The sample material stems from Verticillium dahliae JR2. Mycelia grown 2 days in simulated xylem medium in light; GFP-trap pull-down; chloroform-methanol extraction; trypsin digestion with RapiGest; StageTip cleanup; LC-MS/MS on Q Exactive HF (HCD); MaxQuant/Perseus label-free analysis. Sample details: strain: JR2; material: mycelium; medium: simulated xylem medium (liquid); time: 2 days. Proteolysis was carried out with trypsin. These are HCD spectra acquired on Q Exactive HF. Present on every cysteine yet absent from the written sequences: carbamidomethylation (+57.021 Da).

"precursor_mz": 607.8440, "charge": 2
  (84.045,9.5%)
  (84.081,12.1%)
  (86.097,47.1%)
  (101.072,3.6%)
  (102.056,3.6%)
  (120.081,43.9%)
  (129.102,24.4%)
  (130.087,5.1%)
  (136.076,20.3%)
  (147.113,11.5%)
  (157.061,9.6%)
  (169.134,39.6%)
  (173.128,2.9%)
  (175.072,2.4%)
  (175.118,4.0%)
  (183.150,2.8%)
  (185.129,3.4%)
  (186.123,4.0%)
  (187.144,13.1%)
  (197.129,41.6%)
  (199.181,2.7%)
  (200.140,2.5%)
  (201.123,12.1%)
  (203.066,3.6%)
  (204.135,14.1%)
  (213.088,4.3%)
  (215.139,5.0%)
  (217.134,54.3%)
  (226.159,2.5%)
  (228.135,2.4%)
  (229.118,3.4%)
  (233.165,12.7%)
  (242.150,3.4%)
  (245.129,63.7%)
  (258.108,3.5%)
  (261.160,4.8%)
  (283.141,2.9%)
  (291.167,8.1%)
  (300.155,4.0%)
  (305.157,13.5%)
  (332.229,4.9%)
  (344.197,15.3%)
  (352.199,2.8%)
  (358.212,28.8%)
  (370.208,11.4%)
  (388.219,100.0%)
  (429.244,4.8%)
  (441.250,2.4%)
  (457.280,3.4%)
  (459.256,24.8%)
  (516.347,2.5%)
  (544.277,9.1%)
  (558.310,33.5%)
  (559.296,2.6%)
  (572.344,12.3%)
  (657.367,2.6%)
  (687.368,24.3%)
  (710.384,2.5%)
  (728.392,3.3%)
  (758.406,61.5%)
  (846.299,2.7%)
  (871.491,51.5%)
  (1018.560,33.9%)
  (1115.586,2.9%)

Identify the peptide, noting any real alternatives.
1) VPFLADLAPSGK (prob. 99%)

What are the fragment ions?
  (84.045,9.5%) unknown
  (84.081,12.1%) immonium K-NH3
  (86.097,47.1%) immonium L/I
  (101.072,3.6%) unknown
  (102.056,3.6%) unknown
  (120.081,43.9%) immonium F
  (129.102,24.4%) y1-H2O
  (130.087,5.1%) y1-NH3
  (136.076,20.3%) unknown
  (147.113,11.5%) y1
  (157.061,9.6%) unknown
  (169.134,39.6%) a2
  (173.128,2.9%) unknown
  (175.072,2.4%) unknown
  (175.118,4.0%) unknown
  (183.150,2.8%) unknown
  (185.129,3.4%) internal-LA
  (186.123,4.0%) y2-H2O
  (187.144,13.1%) unknown
  (197.129,41.6%) b2
  (199.181,2.7%) unknown
  (200.140,2.5%) unknown
  (201.123,12.1%) internal-DL-CO
  (203.066,3.6%) unknown
  (204.135,14.1%) y2
  (213.088,4.3%) unknown
  (215.139,5.0%) unknown
  (217.134,54.3%) internal-PF-CO
  (226.159,2.5%) unknown
  (228.135,2.4%) unknown
  (229.118,3.4%) internal-DL
  (233.165,12.7%) internal-FL-CO
  (242.150,3.4%) unknown
  (245.129,63.7%) internal-PF
  (258.108,3.5%) unknown
  (261.160,4.8%) internal-FL
  (283.141,2.9%) unknown
  (291.167,8.1%) y3
  (300.155,4.0%) internal-LAD
  (305.157,13.5%) unknown
  (332.229,4.9%) unknown
  (344.197,15.3%) b3
  (352.199,2.8%) unknown
  (358.212,28.8%) internal-PFL
  (370.208,11.4%) y4-H2O
  (388.219,100.0%) y4
  (429.244,4.8%) unknown
  (441.250,2.4%) y5-H2O
  (457.280,3.4%) b4
  (459.256,24.8%) y5
  (516.347,2.5%) unknown
  (544.277,9.1%) internal-PFLAD
  (558.310,33.5%) y11^2
  (559.296,2.6%) unknown
  (572.344,12.3%) y6
  (657.367,2.6%) unknown
  (687.368,24.3%) y7
  (710.384,2.5%) unknown
  (728.392,3.3%) unknown
  (758.406,61.5%) y8
  (846.299,2.7%) unknown
  (871.491,51.5%) y9
  (1018.560,33.9%) y10
  (1115.586,2.9%) unknown

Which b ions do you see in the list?
b2, b3 and b4.

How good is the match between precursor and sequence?
We calculate m/z 607.8426, so the error is +2.3 ppm.

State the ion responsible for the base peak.
m/z: 388.219 | Ion: y4 | Description: the last 4 residues (PSGK), charge 1+

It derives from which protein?
dihydroxy-acid dehydratase (VDGE_09671, A0A444S775), residues 349 to 360; the same sequence is also encoded elsewhere (other genes: 1).